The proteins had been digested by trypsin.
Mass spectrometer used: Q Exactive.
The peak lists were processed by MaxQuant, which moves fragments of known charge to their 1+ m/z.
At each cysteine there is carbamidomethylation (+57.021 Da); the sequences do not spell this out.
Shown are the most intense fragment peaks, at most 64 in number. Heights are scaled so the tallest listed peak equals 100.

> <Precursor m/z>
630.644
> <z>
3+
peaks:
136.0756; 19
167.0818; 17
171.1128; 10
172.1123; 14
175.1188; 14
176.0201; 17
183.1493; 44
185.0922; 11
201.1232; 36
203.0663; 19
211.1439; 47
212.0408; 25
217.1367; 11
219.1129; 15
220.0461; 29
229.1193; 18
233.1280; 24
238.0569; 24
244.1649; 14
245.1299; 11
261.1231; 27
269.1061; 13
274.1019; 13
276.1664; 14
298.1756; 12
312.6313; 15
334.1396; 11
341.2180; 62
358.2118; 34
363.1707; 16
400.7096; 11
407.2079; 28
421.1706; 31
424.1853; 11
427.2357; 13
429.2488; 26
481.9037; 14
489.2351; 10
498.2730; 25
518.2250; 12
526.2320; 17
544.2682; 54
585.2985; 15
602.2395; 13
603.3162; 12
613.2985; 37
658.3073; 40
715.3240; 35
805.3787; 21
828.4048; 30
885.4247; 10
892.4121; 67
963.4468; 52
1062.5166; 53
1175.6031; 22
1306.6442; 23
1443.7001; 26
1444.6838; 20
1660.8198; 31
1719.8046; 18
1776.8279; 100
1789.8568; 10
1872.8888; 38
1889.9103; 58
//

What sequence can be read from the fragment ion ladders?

The precursor m/z of 630.644 at charge 3+ translates to a neutral mass of 1888.910 Da.

Stepping through the y ions from the C-terminus, beginning from water plus a proton (19.018):
y1 175.1188: +156.1010 = R
y2 276.1664: +101.0476 = T
y3 407.2079: +131.0415 = M
y4 544.2682: +137.0603 = H
y5 658.3073: +114.0391 = N
y6 805.3787: +147.0714 = F
y7 892.4121: +87.0334 = S
y8 963.4468: +71.0347 = A
y9 1062.5166: +99.0698 = V
y10 1175.6031: +113.0865 = L/I
y11 1306.6442: +131.0411 = M
y12 1443.7001: +137.0559 = H
y14 1719.8046: +276.1045 = a gap that may be E + F (this step gives no order)
y15 1776.8279: +57.0233 = G
Interval from the last y ion to the full peptide (MH+): 113.09 = L/I

With a proton (1.007) as the starting point, the b ladder from the N-terminus reads:
b2 171.1128: +170.1055 = a gap that may be A + V, or G + L/I (this step gives no order)
b? 715.3240: +544.2112 = residues left unassigned
b? 828.4048: +113.0808 = L/I

Result: LG[276.1045]HMLVASFNHMTR, incomplete where a mass is shown. Each L may be isoleucine.

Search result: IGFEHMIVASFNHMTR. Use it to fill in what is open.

Gap 276.1045 -> FE (276.111)
The peptide's calculated mass is 1888.908 Da.

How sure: 99%
Peak identities:
m/z 171.1128: b2
m/z 175.1188: y1
m/z 276.1664: y2
m/z 334.1396: int(GFE)
m/z 407.2079: y3
m/z 544.2682: y4
m/z 658.3073: y5
m/z 715.3240: b6
m/z 805.3787: y6
m/z 828.4048: b7
m/z 892.4121: y7
m/z 963.4468: y8
m/z 1062.5166: y9
m/z 1175.6031: y10
m/z 1306.6442: y11
m/z 1443.7001: y12
m/z 1719.8046: y14
m/z 1776.8279: y15
m/z 1889.9103: parent